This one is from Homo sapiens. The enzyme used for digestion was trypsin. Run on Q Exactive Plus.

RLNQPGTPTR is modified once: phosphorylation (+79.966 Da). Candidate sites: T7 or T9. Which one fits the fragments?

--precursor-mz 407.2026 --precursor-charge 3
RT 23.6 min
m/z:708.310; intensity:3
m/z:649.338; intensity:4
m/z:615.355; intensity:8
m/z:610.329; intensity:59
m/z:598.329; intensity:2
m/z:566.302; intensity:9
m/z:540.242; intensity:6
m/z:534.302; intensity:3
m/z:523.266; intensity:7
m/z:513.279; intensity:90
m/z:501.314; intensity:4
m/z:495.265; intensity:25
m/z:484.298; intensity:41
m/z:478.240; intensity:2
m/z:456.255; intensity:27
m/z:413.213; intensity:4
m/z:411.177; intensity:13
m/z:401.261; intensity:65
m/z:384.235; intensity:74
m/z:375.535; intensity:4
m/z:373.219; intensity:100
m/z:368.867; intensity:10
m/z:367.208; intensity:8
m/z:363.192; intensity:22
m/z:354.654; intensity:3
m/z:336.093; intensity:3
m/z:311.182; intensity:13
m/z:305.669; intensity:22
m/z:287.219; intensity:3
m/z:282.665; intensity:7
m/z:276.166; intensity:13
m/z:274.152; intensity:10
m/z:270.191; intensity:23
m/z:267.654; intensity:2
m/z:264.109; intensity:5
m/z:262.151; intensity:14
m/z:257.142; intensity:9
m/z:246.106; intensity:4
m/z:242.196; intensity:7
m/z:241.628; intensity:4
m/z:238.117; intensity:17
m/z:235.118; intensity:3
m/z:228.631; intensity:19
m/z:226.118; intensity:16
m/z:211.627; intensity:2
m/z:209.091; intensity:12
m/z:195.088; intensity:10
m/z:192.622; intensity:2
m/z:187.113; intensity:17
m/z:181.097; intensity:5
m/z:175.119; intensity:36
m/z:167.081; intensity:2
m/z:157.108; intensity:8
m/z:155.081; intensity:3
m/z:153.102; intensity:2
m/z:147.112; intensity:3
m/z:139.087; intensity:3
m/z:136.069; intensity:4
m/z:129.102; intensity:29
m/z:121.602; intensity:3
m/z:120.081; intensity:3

The residue carrying it is T7: RLNQPGT(+79.97)PTR. When tested against y3²⁺ at 187.113, y2 at 276.166 and y3 at 373.219, the placement at T7 holds and the placement at T9 does not.

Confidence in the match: secure, 99%
Fragment assignments: PG internal (155.08) | y1-H2O (157.11) | y1 (175.12) | y3²⁺ (187.11) | b3²⁺ (192.62) | QP internal (226.12) | y4-H3PO4²⁺ (228.63) | a2 (242.20) | y5-H3PO4²⁺ (257.14) | b2 (270.19) | y2 (276.17) | y6-H3PO4²⁺ (305.67) | PGT(+79.97) internal (336.09) | y6²⁺ (354.65) | b3-NH3 (367.21) | y3 (373.22) | b3 (384.24) | y4-H3PO4 (456.26) | b4-NH3 (495.27) | y5-H3PO4 (513.28) | y6-H3PO4 (610.33) | b6-NH3 (649.34) | y6 (708.31)